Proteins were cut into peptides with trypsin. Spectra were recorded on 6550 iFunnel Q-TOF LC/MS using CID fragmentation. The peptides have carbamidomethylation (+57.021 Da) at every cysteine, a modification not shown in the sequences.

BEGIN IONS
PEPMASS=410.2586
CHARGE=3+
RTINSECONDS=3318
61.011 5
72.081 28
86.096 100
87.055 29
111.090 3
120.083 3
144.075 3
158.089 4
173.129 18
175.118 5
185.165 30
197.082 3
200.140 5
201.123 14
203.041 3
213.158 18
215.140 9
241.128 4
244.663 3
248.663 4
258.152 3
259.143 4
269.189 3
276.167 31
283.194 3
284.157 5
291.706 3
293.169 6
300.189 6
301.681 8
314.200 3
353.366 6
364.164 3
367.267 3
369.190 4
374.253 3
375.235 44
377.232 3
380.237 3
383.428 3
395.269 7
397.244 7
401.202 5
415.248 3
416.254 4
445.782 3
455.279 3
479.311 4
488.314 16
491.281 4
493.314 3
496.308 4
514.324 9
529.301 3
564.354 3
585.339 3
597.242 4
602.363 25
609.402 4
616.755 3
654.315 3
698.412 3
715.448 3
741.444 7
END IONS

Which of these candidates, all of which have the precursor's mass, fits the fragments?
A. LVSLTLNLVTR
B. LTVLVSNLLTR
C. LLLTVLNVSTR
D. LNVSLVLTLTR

Answer: A, LVSLTLNLVTR. Compare the matched b and y ions: 12 for A, 3 for B, 2 for C and 2 for D.

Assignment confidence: 99%
Labelled peaks: 72.081: imm(V), 86.096: imm(L/I), 87.055: imm(N), 173.129: SL-CO internal, 175.118: y1, 185.165: a2, 201.123: SL internal, 213.158: b2, 215.140: LT internal, 244.663: y4++, 258.152: y2-H2O, 259.143: y2-NH3, 276.167: y2, 293.169: y5-NH3++, 300.189: b3, 301.681: y5++, 375.235: y3, 395.269: b4-H2O, 488.314: y4, 496.308: b5-H2O, 514.324: b5, 585.339: y5-NH3, 602.363: y5, 609.402: b6-H2O, 698.412: y6-NH3, 715.448: y6, 741.444: b7